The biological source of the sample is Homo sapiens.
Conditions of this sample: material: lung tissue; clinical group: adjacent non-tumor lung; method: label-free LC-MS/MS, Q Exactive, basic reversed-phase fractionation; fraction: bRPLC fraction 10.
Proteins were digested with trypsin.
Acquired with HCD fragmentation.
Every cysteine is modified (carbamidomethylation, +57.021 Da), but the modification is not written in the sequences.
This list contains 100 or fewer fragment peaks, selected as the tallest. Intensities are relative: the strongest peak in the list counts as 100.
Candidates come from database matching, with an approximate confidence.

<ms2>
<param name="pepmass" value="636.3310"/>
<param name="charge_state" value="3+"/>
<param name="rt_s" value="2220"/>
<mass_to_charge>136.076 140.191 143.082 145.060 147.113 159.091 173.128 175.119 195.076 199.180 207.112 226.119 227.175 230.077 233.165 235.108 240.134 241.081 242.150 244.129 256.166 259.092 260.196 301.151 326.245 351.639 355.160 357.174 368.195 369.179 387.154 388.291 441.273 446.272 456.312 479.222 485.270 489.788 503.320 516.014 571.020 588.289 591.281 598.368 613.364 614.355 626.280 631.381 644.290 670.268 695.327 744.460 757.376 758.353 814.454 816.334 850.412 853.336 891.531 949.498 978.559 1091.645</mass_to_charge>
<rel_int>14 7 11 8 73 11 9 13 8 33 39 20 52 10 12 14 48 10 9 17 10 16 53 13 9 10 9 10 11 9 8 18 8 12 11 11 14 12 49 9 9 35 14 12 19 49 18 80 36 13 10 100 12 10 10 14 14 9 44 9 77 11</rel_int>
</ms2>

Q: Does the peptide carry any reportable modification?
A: Yes, this peptide carries carbamylation on the N-terminus.

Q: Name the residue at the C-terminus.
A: Residue: lysine (K).

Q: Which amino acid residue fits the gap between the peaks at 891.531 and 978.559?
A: A difference of 87.028 is observed; it matches serine (S), residue mass 87.032.

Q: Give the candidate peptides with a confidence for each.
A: [Carbamyl]-EKQEEELSFLQDKLK
Conf.: 99%
Alternatives: none in contention

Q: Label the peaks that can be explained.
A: y1 = 147.113, y2 = 260.196, y3 = 388.291, y4 = 503.320, y5 = 631.381, y6 = 744.460, y7 = 891.531, y7(2+) = 446.272, y8 = 978.559, y8(2+) = 489.788, y9 = 1091.645, b2 = 301.151, b6 = 816.334, y5-H2O = 613.364, y5-NH3 = 614.355, b5-NH3 = 670.268, a1 = 145.060, internal SF-CO = 207.112, internal SF = 235.108, internal EE-H2O = 241.081, internal LQ = 242.150, internal DK = 244.129, internal EE = 259.092, internal LQD = 357.174, internal QEE = 387.154, internal LQDK = 485.270

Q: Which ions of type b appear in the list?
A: b2 and b6.

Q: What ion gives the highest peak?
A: m/z: 744.460 | Ion: y6 | Description: the last 6 residues (LQDKLK), charge 1+

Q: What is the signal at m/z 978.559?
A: For m/z 978.559, the assignment is y8: the last 8 residues (SFLQDKLK), charge 1+.